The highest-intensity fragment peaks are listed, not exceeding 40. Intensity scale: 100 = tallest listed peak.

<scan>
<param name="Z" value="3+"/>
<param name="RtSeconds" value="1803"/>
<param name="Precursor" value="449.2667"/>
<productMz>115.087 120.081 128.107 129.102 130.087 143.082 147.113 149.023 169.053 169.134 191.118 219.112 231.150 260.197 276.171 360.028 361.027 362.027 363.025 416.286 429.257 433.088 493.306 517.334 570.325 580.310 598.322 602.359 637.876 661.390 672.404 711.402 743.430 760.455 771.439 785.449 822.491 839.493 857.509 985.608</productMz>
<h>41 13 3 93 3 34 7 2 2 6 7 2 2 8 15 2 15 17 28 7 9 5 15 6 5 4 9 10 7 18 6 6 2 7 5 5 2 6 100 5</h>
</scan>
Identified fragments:
y(1) +K 147.113
y(2) +I 260.197
y(4) +GV 416.286
y(5) +T 517.334
y(7) +GS 661.390
y(8) +V 760.455
y(9) +P 857.509
y(9)++ 429.257
y(10) +K 985.608
y(10)++ 493.306
y(12)++ +AF 602.359
y(13)++ +A 637.876
b(2) +AA 143.082
y(1)-H2O 129.102
y(1)-NH3 130.087
y(8)-NH3 743.430
y(9)-H2O 839.493
a(2) 115.087
AF-CO internal 191.118
AF internal 219.112
FK internal 276.171
imm. F 120.081
Proposed sequence: AAAFKPVGSTGVIK
Match probability: 0.99
Cleavages seen: 10 of 13; Protein's organism: Homo sapiens; Neutral mass: 1344.778 Da; Order not fixed by the main ion series: A3-F4, G8-S9, G11-V12

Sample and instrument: Sampled organism(s): Homo sapiens. The spectra were recorded with HCD fragmentation.